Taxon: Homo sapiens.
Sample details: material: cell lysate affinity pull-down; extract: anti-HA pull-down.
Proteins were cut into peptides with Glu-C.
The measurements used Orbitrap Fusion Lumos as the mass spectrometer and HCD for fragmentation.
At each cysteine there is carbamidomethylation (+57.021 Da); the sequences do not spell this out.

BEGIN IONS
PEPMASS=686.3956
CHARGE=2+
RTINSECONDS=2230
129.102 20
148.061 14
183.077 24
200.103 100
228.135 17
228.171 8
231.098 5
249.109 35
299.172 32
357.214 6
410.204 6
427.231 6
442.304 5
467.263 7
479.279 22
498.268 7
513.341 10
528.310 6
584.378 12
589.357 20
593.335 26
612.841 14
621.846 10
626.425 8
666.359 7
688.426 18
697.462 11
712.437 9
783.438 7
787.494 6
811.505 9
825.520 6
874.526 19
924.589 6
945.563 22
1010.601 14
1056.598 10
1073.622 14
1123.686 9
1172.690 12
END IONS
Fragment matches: y1 148.06 | y2 249.11 | y5 589.36 | y6 688.43 | y7 787.49 | y8 874.53 | y9 945.56 | y10 1073.62 | y11 1172.69 | b2 200.10 | b3 299.17 | b4 427.23 | b5 498.27 | b8 783.44 | b10 1010.60 | b11 1123.69 | y2-H2O 231.10 | y10-NH3 1056.60 | y10-H2O++ 528.31 | b2-NH3 183.08 | b4-NH3 410.20 | b7-H2O 666.36 | int QV 228.14 | int VK 228.17 | int ASVV 357.21 | int KVLT 442.30
Ranked matches:
  AQVQASVVKVLTE | near certain
Calculated monoisotopic mass: 1370.7769 Da; Intensity explained: 72%; Bond coverage: 10 of 12; Protein: Treacle protein (TCOF1, Q13428); Organism: Homo sapiens; Observed mass: 1370.777 Da